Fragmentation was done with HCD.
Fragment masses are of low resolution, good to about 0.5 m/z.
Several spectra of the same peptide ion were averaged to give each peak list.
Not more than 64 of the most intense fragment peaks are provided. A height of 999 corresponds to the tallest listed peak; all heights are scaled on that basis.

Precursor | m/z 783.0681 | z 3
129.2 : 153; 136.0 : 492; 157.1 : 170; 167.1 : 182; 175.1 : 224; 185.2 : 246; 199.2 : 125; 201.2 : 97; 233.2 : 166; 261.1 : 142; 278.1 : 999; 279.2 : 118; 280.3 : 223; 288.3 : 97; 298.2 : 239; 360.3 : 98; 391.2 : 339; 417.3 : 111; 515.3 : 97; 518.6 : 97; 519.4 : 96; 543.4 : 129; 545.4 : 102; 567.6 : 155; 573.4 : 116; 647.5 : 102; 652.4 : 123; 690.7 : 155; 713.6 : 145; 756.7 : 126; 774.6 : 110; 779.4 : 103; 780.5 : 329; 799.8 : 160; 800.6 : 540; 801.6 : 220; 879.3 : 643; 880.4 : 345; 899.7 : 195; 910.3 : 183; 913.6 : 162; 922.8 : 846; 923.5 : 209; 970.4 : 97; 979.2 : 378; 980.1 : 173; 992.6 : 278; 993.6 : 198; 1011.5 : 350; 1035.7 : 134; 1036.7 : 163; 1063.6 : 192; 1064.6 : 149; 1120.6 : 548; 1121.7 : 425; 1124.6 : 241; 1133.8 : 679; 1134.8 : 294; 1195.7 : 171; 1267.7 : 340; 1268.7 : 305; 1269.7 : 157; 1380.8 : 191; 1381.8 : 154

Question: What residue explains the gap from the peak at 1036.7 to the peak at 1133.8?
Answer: The spacing of 97.1 matches proline (P), whose residue mass is 97.1.

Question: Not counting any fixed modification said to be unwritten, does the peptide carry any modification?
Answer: Yes. Modification list: carbamidomethylation on C11.

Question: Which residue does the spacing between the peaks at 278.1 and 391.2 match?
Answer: The peaks are 113.1 apart, matching leucine or isoleucine (L/I) with residue mass 113.1.

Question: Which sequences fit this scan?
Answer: YNIISGTSMSC[Carbamidomethyl]PHVSGIAALLR
Posterior probability: 0.99

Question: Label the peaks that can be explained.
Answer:
mz,ion
175.1,y1
288.3,y2
201.2,y3^2
543.4,y5
713.6,y7
800.6,y8
899.7,y9
1036.7,y10
1133.8,y11
1380.8,y13
756.7,y14^2
799.8,y15^2
879.3,y17^2
922.8,y18^2
979.2,y19^2
1035.7,y20^2
278.1,b2
391.2,b3
774.6,b14^2
157.1,y1-18
913.6,y18-18^2
261.1,b2-17
573.4,b5-18
567.6,y11^2 or y16^3
647.5,y12^2 or b12-18^2
690.7,y13^2 or y20^3
136.0,Y immonium
801.6,y8 M+1
1134.8,y11 M+1
1381.8,y13 M+1